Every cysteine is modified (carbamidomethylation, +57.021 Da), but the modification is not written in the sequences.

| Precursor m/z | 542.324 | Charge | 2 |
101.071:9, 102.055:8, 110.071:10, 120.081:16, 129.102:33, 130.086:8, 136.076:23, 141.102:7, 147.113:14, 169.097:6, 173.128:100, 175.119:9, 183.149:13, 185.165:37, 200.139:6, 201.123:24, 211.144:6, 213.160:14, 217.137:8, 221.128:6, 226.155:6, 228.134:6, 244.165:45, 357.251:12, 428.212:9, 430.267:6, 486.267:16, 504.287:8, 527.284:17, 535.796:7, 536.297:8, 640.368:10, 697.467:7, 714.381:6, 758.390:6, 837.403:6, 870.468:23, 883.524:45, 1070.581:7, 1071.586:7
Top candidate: SLGEQLVIPK
Confidence: secure, 99%
Close rivals: none
Share of listed intensity explained: 63% | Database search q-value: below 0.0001 | Neutral mass: 1082.633 Da | Residues whose order the peaks leave open: S1-L2, G3-E4, Q5-V7
Assigned peaks: 101.071 -> immonium Q, 102.055 -> immonium E, 129.102 -> y1-H2O, 130.086 -> y1-NH3, 147.113 -> y1, 173.128 -> a2, 183.149 -> internal-IP-CO, 185.165 -> internal-LV-CO, 201.123 -> b2, 211.144 -> internal-IP, 213.160 -> internal-LV, 226.155 -> y2-H2O, 244.165 -> y2, 357.251 -> y3, 428.212 -> internal-LGEQ, 697.467 -> y6, 883.524 -> y8

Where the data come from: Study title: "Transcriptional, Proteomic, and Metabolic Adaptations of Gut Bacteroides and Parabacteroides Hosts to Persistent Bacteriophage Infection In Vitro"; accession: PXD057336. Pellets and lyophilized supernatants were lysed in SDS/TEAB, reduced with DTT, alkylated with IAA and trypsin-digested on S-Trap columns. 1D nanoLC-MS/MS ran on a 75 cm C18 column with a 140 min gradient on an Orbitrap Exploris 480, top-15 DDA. Digestion was done with trypsin. Fragmentation: HCD; instrument: Orbitrap Exploris 480.